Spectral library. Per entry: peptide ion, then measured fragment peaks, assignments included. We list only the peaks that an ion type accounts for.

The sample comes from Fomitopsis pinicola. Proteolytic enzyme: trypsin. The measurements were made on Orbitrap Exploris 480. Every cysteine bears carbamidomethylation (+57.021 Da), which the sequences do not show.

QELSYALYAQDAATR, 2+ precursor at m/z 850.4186
240.097 : 31 b2-H2O
258.109 : 19 b2
732.362 : 37 y7
841.910 : 22 precursor-NH3^2
895.431 : 100 y8
1008.505 : 70 y9
1079.553 : 66 y10
1242.606 : 50 y11
1329.644 : 39 y12
1442.724 : 34 y13
P(correct): 99%